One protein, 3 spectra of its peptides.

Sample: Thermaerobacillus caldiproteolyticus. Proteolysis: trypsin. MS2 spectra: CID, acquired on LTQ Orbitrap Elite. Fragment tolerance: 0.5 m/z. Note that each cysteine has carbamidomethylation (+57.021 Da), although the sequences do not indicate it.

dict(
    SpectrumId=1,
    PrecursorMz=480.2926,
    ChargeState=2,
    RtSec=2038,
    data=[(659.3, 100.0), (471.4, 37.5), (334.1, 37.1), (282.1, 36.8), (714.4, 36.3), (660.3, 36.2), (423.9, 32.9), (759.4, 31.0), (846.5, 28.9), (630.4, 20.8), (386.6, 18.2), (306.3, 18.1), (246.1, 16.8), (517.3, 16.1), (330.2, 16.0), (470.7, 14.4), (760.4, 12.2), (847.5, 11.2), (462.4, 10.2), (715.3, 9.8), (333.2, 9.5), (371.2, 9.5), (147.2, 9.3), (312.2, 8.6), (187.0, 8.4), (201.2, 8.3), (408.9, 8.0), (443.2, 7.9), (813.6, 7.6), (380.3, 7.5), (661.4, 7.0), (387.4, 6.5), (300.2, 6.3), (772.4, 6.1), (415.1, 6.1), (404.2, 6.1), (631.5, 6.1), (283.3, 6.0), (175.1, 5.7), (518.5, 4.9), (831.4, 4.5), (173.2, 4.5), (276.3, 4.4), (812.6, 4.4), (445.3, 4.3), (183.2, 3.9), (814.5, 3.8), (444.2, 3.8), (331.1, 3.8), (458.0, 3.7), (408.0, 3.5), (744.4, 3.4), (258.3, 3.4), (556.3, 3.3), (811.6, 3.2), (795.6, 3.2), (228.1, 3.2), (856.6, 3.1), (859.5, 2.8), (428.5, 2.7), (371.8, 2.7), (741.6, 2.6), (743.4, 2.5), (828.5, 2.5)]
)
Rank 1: ISEILKEK
Probability correct: 0.99
Fragment assignments:
  471.4 p-H2O^2
  423.9 y7^2
  759.4 y6
  846.5 y7
  630.4 y5
  517.3 y4
  330.2 b3
  760.4 y6 M+1
  847.5 y7 M+1
  371.2 y6-H2O^2
  147.2 y1
  312.2 b3-H2O
  201.2 b2
  443.2 b4
  813.6 b7
  380.3 y6^2
  404.2 y3
  631.5 y5 M+1
  518.5 y4 M+1
  173.2 a2
  276.3 y2
  183.2 b2-H2O
  814.5 b7 M+1
  556.3 b5
  828.5 y7-H2O

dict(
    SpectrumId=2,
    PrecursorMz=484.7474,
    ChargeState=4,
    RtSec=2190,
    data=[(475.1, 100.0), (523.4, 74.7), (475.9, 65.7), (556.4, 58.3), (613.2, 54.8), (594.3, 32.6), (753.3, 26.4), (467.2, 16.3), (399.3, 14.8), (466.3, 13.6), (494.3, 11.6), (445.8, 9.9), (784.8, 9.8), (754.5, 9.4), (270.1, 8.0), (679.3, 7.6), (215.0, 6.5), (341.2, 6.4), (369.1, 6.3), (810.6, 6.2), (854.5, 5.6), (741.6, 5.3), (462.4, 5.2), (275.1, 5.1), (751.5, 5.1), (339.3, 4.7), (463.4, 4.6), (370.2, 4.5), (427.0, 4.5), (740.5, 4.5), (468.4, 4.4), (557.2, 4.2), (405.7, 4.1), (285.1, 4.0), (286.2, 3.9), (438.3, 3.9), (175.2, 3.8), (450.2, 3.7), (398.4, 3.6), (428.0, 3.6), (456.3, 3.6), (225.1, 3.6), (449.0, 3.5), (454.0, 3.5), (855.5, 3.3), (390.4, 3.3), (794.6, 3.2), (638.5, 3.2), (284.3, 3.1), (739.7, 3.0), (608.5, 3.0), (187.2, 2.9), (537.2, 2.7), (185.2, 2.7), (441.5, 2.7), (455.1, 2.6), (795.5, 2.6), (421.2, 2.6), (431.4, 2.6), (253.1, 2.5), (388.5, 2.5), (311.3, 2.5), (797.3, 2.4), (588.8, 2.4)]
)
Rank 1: VGLVSGGGSGHEPAHAGYVGK
Probability correct: 0.99
Fragment assignments:
  475.1 y15^3
  523.4 y5 or y17^3
  556.4 y18^3
  613.2 y20^3
  594.3 y6
  753.3 b10-H2O
  466.3 y4
  494.3 y16^3
  445.8 b11-H2O^2
  784.8 y17^2
  754.5 b10-H2O M+1
  270.1 b3
  369.1 b4
  456.3 b5

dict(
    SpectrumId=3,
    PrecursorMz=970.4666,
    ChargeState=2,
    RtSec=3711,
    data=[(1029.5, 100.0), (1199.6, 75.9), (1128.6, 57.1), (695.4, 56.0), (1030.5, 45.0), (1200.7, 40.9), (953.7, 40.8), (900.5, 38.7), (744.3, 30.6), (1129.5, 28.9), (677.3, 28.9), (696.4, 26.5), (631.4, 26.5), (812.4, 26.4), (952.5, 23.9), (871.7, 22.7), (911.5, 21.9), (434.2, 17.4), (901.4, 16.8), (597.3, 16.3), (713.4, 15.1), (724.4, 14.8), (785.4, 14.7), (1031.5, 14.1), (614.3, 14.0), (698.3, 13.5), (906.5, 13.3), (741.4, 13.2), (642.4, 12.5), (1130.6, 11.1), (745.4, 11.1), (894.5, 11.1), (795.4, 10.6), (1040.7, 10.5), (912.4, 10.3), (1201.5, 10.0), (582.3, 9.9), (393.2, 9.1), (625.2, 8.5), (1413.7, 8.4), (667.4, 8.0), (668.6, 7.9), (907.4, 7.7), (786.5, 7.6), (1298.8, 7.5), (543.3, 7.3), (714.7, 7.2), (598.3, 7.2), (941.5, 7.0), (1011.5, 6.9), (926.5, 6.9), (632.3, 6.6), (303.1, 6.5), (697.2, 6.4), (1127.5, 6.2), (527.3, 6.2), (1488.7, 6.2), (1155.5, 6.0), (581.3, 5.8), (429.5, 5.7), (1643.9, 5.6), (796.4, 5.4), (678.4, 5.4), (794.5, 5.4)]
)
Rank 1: VVVNDDVAVEDSTYTTGR
Probability correct: 0.99
Fragment assignments:
  1029.5 y9
  1199.6 y11
  1128.6 y10
  1030.5 y9 M+1
  1200.7 y11 M+1
  900.5 y8
  1129.5 y10 M+1
  812.4 b8
  871.7 y16^2
  911.5 b9
  434.2 y4
  901.4 y8 M+1
  597.3 y5
  713.4 a7
  724.4 b7-NH3
  785.4 y7
  614.3 a6
  698.3 y6
  741.4 b7
  642.4 b6
  894.5 b9-NH3
  795.4 b8-NH3
  1040.7 b10
  912.4 b9 M+1
  625.2 b6-NH3
  1413.7 y13
  786.5 y7 M+1
  1298.8 y12
  598.3 y5 M+1
  1011.5 y9-H2O
  1127.5 a11
  527.3 b5
  1488.7 b14-H2O
  1155.5 b11
  796.4 b8-NH3 M+1
  794.5 b8-H2O

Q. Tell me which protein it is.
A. phosphoenolpyruvate--glycerone phosphotransferase (HNR31_002858, A0A7V9Z8K9).

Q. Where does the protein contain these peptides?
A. VGLVSGGGSGHEPAHAGYVGK (47-67), VVVNDDVAVEDSTYTTGR (131-148), ISEILKEK (277-284).

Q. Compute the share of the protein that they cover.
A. 47 of 331 amino acid residues (14%).